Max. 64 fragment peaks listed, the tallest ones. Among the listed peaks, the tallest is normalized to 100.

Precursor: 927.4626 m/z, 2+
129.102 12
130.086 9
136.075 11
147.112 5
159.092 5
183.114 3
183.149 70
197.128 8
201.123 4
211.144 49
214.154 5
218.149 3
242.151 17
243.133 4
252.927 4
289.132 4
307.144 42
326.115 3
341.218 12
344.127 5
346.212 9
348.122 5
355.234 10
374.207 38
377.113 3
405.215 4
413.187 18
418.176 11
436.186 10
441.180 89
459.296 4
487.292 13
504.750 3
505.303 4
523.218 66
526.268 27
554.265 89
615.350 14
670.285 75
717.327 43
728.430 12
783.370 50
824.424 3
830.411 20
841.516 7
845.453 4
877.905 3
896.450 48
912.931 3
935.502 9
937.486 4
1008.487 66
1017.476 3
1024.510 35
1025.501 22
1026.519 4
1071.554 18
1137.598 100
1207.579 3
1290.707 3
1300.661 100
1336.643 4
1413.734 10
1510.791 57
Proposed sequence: C[Pyro-carbamidomethyl]SLPLYLQLLFSEC[Carbamidomethyl]K (likely)
Neutral mass: 1852.911 Da
Fragment assignments: 129.10 y1-H2O, 130.09 y1-NH3, 136.08 imm Y, 147.11 y1, 183.11 int SL-H2O, 183.15 int LP-CO, 201.12 int SL, 211.14 int LP, 214.15 int LQ-CO, 242.15 int LQ, 289.13 y2-H2O, 307.14 y2, 326.12 b3-H2O, 344.13 b3, 355.23 int LQL, 374.21 int PLY, 377.11 int SEC[Carbamidomethyl], 405.22 int YLQ, 413.19 a4, 418.18 y3-H2O, 436.19 y3, 441.18 b4, 487.29 int LPLY, 523.22 y4, 526.27 a5, 554.27 b5, 615.35 int PLYLQ, 670.29 y5, 717.33 b6, 728.43 int PLYLQL, 783.37 y6, 830.41 b7, 896.45 y7, 1024.51 y8, 1071.55 b9, 1137.60 y9, 1300.66 y10, 1413.73 y11, 1510.79 y12

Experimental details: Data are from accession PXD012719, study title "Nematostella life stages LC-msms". Sample organism: Nematostella vectensis. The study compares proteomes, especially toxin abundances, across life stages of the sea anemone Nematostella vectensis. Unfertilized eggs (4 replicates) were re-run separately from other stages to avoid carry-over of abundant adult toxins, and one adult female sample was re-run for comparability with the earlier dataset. Peptides were generated by digestion with trypsin. Instrument used: Q Exactive. Where isotope peaks gave a fragment's charge, it was converted to its singly charged m/z.